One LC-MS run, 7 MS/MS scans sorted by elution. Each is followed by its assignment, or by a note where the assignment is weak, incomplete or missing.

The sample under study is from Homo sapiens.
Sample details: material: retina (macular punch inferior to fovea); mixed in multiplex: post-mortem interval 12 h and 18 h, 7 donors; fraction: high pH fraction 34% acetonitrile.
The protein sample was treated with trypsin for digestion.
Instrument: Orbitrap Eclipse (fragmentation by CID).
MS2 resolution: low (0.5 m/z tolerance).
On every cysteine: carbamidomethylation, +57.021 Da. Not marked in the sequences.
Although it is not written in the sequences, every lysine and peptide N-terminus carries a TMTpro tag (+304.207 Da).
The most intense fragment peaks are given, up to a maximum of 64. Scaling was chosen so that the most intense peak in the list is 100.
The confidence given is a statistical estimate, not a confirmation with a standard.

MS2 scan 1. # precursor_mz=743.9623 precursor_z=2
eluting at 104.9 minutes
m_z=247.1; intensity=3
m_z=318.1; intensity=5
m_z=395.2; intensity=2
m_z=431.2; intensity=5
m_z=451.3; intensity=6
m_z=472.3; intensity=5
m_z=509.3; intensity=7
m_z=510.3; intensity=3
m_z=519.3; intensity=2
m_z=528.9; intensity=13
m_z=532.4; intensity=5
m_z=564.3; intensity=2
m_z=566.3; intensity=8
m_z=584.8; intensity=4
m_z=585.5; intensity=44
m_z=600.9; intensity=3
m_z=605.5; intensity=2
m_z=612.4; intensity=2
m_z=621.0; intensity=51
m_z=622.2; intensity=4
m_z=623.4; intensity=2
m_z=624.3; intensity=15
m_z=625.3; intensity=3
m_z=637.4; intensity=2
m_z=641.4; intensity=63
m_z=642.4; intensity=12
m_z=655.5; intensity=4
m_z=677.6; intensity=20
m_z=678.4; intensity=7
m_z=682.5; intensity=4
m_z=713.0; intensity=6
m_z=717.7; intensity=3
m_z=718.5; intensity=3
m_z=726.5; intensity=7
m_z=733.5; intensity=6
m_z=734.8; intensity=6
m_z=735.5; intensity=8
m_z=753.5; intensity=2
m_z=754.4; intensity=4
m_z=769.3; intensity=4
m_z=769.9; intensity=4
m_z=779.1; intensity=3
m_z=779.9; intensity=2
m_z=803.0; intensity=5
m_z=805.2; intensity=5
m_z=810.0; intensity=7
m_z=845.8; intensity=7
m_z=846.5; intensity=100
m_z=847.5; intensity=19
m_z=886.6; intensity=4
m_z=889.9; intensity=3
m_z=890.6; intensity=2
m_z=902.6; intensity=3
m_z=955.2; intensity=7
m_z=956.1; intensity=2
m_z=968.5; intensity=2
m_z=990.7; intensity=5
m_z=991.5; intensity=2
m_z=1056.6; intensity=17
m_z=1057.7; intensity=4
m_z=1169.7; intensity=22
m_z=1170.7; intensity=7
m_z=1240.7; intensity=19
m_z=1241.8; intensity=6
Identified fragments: y2 +NN = 247.1; y3 +A = 318.1; y4 +L = 431.2; y6 +PL = 641.4; y7 +L = 754.4; y9 +TL = 968.5; b2 +TL = 519.3; b4 +TL = 733.5; b5 +L = 846.5; b7 +PL = 1056.6; b8 +L = 1169.7; b9 +A = 1240.7; y6-NH3 = 624.3; y6-NH3 13C = 625.3; y6 13C = 642.4; b5 13C = 847.5; b7 13C = 1057.7; b8 13C = 1170.7; b9 13C = 1241.8
Best candidate: TLTLLPLLANN (0.99)

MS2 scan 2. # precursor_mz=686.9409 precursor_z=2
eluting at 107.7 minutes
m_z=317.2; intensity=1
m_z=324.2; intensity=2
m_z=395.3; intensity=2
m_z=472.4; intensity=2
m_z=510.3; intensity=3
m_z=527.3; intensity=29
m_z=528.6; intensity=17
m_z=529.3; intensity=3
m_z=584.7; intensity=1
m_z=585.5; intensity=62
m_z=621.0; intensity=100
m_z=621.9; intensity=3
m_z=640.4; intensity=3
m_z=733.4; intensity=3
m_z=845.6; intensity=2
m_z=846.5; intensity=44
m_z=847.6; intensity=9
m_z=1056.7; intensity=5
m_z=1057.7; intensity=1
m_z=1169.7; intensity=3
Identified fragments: y3 +LAN = 317.2; y5 +PL = 527.3; y6 +L = 640.4; b4 = 733.4; b5 +L = 846.5; b7 +PL = 1056.7; b8 +L = 1169.7; y5-NH3 = 510.3; b5 13C = 847.6; b7 13C = 1057.7
Best candidate: TLTLLPLLAN (0.90)

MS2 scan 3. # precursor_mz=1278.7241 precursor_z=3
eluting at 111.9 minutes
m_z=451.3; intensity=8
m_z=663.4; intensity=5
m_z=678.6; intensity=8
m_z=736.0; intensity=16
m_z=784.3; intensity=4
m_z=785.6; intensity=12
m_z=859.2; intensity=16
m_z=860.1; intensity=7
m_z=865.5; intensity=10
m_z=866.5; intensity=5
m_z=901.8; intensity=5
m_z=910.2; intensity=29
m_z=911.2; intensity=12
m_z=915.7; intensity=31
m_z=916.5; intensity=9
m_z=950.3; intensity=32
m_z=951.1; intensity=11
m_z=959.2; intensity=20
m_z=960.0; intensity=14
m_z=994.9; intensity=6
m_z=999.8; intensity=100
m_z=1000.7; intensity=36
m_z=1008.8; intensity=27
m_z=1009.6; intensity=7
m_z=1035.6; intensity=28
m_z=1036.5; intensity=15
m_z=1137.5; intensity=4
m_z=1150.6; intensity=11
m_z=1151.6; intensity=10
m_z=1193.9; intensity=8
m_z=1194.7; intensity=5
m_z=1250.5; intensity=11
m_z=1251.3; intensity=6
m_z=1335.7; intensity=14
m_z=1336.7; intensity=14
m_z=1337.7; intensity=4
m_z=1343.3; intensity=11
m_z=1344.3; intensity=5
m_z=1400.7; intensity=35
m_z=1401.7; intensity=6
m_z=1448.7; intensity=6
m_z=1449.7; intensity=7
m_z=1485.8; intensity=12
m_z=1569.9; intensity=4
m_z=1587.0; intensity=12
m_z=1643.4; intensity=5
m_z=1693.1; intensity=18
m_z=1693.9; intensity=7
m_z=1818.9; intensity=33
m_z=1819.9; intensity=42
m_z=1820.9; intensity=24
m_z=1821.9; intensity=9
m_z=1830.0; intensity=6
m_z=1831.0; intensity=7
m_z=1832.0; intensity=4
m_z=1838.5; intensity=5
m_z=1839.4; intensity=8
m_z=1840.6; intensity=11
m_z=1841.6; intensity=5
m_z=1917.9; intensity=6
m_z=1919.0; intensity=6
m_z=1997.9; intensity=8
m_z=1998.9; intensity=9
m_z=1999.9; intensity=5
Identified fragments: y1 +K = 451.3; y3 +LV = 663.4; y5 +SD = 865.5; y7 +GI = 1035.6; y8 +N[Deamidated] = 1150.6; y10 +GQ = 1335.7; y11 +L = 1448.7; y14 +PCI = 1818.9; y14 2+ = 910.2; y15 +V = 1917.9; y22 3+ = 1009.6; b7 2+ = 678.6; b8 2+ +D = 736.0; b9 +V = 1569.9; b9 2+ = 785.6; b10 2+ +F = 859.2; b11 +L = 1830.0; b11 2+ = 915.7; b13 2+ +SV = 1008.8; b16 2+ +PCI = 1193.9; b17 2+ +L = 1250.5; b20 2+ +GQN[Deamidated] = 1400.7; b22 2+ +GI = 1485.8; b13-H2O 2+ = 999.8; b12-H2O 2+ or y15-H2O 2+ = 950.3; b12 2+ or y15 2+ = 959.2; y5 13C = 866.5; y7 13C = 1036.5; y8 13C = 1151.6; y10 13C = 1336.7; y11 13C = 1449.7; y14 13C = 1819.9; b11 13C = 1831.0; y15 13C = 1919.0
Best candidate: GLYGIKDDVFLSVPCILGQN[Deamidated]GISDLVK (0.95)

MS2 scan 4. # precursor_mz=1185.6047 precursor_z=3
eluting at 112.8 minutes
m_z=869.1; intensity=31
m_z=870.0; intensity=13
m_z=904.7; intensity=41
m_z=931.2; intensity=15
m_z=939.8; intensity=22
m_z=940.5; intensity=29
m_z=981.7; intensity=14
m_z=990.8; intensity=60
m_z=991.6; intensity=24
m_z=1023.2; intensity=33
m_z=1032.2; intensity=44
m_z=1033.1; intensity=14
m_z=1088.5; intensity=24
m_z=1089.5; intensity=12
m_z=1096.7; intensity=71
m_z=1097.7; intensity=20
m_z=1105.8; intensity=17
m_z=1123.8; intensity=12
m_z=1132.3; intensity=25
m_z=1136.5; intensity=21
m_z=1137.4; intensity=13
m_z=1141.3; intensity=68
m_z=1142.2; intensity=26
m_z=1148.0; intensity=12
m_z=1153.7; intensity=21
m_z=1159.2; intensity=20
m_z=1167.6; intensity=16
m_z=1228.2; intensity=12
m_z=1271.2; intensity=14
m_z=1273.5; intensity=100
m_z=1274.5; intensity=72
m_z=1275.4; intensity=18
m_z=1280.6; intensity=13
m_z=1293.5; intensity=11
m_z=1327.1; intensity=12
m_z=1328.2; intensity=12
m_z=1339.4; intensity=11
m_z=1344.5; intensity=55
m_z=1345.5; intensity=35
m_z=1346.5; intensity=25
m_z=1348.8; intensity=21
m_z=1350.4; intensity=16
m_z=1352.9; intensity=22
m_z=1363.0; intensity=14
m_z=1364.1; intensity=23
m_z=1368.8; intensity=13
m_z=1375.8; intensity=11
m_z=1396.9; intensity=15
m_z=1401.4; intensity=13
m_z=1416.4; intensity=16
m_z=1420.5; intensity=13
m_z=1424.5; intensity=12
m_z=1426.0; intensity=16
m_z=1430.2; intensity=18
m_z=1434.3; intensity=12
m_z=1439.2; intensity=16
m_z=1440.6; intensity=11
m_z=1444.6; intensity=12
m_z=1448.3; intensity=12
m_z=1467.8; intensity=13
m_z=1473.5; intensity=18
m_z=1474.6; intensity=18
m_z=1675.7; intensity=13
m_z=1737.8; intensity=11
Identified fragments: y11 = 1273.5; y12 +A = 1344.5; y13 +E = 1473.5; y15 +TT = 1675.7; b9 = 1088.5; b15 2+ = 869.1; b16 2+ +A = 904.7; b18 2+ +AT = 990.8; b20 2+ +TE = 1105.8; b21 2+ +A = 1141.3; b25 2+ = 1364.1; b17-H2O 2+ = 931.2; b19-H2O 2+ = 1032.2; b20-H2O 2+ = 1096.7; b9 13C = 1089.5; y11 13C = 1274.5; y12 13C = 1345.5; y13 13C = 1474.6
Best candidate: ALALGASTVMM[Oxidation]GSLLAATTEAPGEYFFSDGVR with an M+1 precursor (0.30) or ALALGASTVM[Oxidation]MGSLLAATTEAPGEYFFSDGVR with an M+1 precursor (0.25)

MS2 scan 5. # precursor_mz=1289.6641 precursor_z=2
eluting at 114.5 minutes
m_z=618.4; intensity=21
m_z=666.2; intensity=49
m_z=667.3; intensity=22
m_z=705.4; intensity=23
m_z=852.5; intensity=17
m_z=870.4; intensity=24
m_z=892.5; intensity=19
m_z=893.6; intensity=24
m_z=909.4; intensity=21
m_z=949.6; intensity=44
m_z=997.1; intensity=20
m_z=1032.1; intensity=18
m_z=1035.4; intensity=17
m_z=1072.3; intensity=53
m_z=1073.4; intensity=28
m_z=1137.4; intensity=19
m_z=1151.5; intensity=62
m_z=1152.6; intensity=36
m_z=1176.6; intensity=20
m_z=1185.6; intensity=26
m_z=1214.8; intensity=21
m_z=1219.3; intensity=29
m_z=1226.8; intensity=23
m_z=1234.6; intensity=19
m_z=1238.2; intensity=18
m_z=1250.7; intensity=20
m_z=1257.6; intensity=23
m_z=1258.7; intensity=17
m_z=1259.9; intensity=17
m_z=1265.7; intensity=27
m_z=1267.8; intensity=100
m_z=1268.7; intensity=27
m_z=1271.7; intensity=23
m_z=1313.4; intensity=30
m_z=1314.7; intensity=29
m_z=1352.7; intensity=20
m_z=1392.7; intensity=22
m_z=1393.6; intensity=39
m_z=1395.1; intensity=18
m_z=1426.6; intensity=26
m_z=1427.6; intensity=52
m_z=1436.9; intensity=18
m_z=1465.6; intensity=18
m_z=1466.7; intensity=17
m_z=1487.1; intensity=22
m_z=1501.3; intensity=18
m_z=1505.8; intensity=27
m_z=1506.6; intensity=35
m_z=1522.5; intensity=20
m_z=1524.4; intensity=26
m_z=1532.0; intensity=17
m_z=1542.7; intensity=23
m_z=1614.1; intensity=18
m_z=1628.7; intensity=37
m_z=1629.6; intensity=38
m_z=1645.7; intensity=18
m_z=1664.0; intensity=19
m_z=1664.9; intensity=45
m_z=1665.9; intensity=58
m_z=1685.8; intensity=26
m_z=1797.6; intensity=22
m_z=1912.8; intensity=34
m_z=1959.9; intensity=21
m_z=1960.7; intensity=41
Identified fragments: y5 = 666.2; y7 +QD = 909.4; y8 +Y = 1072.3; y9 +I = 1185.6; y10 +Q = 1313.4; y11 +L = 1426.6; y13 +SD = 1628.7; y16 +SML = 1959.9; b3 +SLL = 618.4; b4 +S = 705.4; b6 +ML = 949.6; b8 +SD = 1151.5; b10 +LQ = 1392.7; b11 +I = 1505.8; y5 13C = 667.3; y8 13C = 1073.4; b8 13C = 1152.6; y13 13C = 1629.6
Best candidate: SLLSMLSDLQIYQDSFEQR with an M+1 precursor (0.80) or SLLSMLSDLQ[Deamidated]IYQDSFEQR (0.15)

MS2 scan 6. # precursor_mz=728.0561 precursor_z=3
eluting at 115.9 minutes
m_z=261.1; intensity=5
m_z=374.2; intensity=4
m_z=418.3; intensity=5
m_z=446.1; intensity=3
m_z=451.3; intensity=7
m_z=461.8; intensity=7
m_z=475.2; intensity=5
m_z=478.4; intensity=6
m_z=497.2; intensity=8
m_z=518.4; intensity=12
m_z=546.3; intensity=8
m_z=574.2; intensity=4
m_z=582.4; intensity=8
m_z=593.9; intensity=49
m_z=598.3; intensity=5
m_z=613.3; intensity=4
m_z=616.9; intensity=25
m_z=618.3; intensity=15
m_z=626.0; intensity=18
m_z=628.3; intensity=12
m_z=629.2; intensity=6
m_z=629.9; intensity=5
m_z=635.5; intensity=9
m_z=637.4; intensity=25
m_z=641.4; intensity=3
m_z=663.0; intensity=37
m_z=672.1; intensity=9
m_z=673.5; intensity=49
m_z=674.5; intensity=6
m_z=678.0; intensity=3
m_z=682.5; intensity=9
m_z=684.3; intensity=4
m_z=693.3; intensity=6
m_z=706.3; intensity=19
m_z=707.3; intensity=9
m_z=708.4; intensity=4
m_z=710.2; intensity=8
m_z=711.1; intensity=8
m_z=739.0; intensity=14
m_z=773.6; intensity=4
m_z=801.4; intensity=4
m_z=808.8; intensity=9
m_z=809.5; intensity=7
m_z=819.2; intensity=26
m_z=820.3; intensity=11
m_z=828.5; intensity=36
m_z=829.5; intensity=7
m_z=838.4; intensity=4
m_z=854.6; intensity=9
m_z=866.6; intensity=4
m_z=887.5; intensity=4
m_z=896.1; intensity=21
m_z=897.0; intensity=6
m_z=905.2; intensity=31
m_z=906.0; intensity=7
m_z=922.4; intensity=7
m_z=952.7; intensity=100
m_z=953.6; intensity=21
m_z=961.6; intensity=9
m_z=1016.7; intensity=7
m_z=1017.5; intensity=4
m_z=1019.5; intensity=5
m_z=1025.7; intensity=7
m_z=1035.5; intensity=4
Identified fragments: y2 +QN = 261.1; y3 +L = 374.2; y4 +T = 475.2; y6 +CA = 706.3; y9 +SLL = 1019.5; b1 +I = 418.3; b3 +QF = 693.3; b5 +ND = 922.4; b6 +L = 1035.5; b8 2+ +QS = 626.0; b9 2+ +L = 682.5; b10 2+ +L = 739.0; b12 2+ +CA = 854.6; b13 2+ +T = 905.2; b14 2+ +L = 961.6; b15 2+ +Q = 1025.7; y7-H2O = 801.4; b8-H2O 2+ = 616.9; b9-H2O 2+ = 673.5; b13-H2O 2+ = 896.1; b14-H2O 2+ = 952.7; a2 or b6 2+ = 518.4; y7 or b11 2+ = 819.2; y6 13C = 707.3
Best candidate: IQFNDLQSLLCATLQN (0.90)

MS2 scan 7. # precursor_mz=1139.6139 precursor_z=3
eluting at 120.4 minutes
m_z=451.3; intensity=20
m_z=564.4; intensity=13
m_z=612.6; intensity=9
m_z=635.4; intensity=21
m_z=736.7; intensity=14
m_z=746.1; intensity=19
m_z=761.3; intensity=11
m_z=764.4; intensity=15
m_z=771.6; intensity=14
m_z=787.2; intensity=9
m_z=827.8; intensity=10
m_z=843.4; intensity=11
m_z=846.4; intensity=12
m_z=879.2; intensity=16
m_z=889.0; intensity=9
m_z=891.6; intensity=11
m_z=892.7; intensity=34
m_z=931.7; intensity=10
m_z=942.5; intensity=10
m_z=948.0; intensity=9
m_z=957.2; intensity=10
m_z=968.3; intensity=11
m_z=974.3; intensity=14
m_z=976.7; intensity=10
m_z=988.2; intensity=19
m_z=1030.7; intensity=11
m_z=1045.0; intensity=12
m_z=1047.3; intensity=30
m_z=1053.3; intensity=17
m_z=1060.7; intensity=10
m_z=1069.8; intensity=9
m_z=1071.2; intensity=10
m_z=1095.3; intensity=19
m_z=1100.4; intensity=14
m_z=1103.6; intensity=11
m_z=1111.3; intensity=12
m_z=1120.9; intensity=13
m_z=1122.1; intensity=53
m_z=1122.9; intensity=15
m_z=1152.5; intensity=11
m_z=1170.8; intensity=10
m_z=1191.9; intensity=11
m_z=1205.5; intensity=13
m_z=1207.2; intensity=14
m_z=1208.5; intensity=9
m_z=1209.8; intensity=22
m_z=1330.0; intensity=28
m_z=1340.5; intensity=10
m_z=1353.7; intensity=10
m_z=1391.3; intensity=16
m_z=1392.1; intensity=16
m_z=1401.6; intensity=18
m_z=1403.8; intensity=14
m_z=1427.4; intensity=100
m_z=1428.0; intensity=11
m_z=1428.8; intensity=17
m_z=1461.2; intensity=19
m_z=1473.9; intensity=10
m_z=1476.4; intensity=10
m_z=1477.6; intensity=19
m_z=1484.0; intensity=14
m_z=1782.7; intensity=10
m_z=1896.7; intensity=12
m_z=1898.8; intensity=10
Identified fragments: y1 +K = 451.3; y2 +I = 564.4; y3 +A = 635.4; y4 +Q[Deamidated] = 764.4; y5 +Q = 892.7; y8 +EAI = 1205.5; y14 2+ = 931.7; y16 2+ +PE = 1045.0; b21 2+ = 1392.1; b22 2+ +A = 1427.4; b23 2+ +I = 1484.0
Best candidate: VLLDNYCFPENLLGMQEAIQQ[Deamidated]AIK (0.75) or VLLDNYCFPENLLGMQEAIQ[Deamidated]QAIK (0.05)